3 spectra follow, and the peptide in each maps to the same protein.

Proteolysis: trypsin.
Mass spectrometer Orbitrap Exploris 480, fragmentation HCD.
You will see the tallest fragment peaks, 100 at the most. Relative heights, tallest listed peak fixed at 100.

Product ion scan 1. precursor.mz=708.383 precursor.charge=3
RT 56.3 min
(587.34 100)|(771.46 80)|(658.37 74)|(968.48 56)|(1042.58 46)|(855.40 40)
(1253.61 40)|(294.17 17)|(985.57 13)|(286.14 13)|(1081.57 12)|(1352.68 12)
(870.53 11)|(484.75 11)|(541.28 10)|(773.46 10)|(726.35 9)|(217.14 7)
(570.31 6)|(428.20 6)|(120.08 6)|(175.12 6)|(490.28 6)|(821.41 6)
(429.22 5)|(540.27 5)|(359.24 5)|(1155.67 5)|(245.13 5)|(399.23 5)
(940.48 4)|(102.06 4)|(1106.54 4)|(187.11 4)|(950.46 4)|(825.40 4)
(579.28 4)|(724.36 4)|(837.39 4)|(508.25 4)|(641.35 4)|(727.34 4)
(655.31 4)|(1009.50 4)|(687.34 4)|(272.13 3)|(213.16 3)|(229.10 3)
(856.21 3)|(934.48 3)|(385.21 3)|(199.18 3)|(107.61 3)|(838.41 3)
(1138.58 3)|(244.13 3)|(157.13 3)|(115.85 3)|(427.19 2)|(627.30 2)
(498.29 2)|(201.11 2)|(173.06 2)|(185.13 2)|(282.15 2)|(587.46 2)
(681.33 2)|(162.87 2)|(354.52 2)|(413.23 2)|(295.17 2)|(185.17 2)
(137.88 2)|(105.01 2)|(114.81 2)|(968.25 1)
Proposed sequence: FPPSPEAELIGDVLAPMLAR 95%
Ion assignments: 587.34 = y5, 771.46 = y7, 658.37 = y6, 968.48 = b9, 1042.58 = y10, 855.40 = b8, 1253.61 = b12, 294.17 = y5^2, 985.57 = y9, 286.14 = int. IGD, 1081.57 = b10, 1352.68 = b13, 870.53 = y8, 726.35 = b7, 217.14 = a2, 570.31 = y5-NH3, 120.08 = immonium F, 175.12 = y1, 490.28 = y4, 429.22 = b4, 540.27 = int. PEAEL, 359.24 = y3, 1155.67 = y11, 245.13 = b2, 399.23 = int. LIGD, 940.48 = a9, 102.06 = immonium E, 950.46 = b9-H2O, 579.28 = int. PPSPEA, 837.39 = b8-H2O, 508.25 = int. PPSPE, 641.35 = y6-NH3, 655.31 = b6, 272.13 = int. GDV, 213.16 = int. VL, 229.10 = int. PM, 385.21 = int. IGDV, 1138.58 = b11, 157.13 = int. LA-CO, 427.19 = int. PEAE, 201.11 = int. PM-CO, 173.06 = int. GD, 185.13 = int. LA, 282.15 = int. PPS, 185.17 = int. VL-CO

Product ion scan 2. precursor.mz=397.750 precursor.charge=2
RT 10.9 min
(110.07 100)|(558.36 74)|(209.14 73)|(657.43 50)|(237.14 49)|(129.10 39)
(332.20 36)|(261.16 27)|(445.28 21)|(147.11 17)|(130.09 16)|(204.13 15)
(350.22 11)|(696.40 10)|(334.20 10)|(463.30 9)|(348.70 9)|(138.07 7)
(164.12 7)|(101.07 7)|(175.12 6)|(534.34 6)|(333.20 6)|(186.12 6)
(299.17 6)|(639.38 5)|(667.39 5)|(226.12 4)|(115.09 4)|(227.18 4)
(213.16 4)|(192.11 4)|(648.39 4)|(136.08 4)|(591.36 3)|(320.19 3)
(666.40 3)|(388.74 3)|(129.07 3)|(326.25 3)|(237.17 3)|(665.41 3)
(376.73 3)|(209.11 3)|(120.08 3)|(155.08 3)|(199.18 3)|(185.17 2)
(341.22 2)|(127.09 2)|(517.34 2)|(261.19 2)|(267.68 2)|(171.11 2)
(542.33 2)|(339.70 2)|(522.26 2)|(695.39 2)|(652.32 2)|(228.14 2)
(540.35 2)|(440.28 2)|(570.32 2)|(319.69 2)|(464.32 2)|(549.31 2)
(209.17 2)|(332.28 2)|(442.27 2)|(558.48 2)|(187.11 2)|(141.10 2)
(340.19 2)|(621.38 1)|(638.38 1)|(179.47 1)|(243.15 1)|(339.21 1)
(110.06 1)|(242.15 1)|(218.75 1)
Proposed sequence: HVLLAGGK 99%
Ion assignments: 110.07 = immonium H, 558.36 = y6, 209.14 = a2, 657.43 = y7, 237.14 = b2, 129.10 = y1-H2O, 332.20 = y4, 261.16 = y3, 445.28 = y5, 147.11 = y1, 130.09 = y1-NH3, 204.13 = y2, 350.22 = b3, 463.30 = b4, 101.07 = int. AG-CO, 534.34 = b5, 186.12 = y2-H2O, 299.17 = int. LAGG, 227.18 = int. LL, 213.16 = int. VL, 648.39 = b7, 591.36 = b6, 388.74 = p-H2O^2, 129.07 = int. AG, 199.18 = int. LL-CO, 185.17 = int. VL-CO, 267.68 = b5^2, 187.11 = y2-NH3, 243.15 = y3-H2O, 242.15 = int. LAG

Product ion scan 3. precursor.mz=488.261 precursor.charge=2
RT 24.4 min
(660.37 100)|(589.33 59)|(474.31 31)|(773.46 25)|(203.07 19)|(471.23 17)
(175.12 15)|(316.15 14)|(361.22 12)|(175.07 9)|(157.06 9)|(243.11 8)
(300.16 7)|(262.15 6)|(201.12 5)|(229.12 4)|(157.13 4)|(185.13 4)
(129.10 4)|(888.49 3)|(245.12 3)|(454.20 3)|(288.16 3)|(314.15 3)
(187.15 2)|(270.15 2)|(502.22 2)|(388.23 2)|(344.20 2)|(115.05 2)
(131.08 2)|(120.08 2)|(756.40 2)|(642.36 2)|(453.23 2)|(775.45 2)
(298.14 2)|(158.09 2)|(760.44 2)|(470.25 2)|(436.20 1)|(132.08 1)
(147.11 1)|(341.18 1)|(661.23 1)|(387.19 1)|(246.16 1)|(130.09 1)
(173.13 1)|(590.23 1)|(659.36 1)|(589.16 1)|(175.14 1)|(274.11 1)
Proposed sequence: SDIADIVSR 99%
Ion assignments: 660.37 = y6, 589.33 = y5, 474.31 = y4, 773.46 = y7, 203.07 = b2, 175.12 = y1, 316.15 = b3, 361.22 = y3, 175.07 = a2, 300.16 = int. DIA, 262.15 = y2, 201.12 = int. DI-CO, 229.12 = int. DI, 157.13 = int. IA-CO, 185.13 = int. IA, 888.49 = y8, 245.12 = y2-NH3, 288.16 = a3, 502.22 = b5, 344.20 = y3-NH3, 642.36 = y6-H2O, 298.14 = b3-H2O, 158.09 = y1-NH3, 387.19 = b4

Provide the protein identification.
Octaprenyl-diphosphate synthase (C3Y92_04065, A0A4P6HYN6, Solidesulfovibrio carbinolicus).

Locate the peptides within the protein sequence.
SDIADIVSR (2-10), HVLLAGGK (36-43), FPPSPEAELIGDVLAPMLAR (301-320).

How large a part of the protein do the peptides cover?
37 of 322 residues, which is 11%.